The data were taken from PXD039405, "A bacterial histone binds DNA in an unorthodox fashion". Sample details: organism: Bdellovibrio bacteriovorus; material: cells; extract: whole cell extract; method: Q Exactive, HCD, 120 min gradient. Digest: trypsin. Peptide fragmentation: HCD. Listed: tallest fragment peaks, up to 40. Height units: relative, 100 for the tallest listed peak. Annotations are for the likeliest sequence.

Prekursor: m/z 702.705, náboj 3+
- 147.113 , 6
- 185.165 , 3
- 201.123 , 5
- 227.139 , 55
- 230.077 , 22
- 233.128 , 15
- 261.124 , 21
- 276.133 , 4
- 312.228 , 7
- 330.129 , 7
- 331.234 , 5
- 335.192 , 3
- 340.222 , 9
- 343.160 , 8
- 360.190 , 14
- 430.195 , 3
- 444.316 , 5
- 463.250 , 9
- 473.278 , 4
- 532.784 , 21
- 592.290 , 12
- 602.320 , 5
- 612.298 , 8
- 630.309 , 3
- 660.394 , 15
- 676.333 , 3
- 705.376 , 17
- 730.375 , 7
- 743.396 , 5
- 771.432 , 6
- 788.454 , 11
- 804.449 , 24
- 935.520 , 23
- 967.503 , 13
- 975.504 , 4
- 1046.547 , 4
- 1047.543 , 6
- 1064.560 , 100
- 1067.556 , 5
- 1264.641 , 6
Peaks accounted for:
147.113 y1
331.234 y3
444.316 y4
660.394 y6
788.454 y7
935.520 y8
1264.641 y11
230.077 b2
343.160 b3
430.195 b4
630.309 b6
743.396 b7
771.432 y7-NH3
612.298 b6-H2O
330.129 internal VDD
Ranking:
1. DNLSSILVDDVFQTDLAIK	0.99
Modifications: none
Formula: C93H152N22O33
Share of listed intensity explained: 26%
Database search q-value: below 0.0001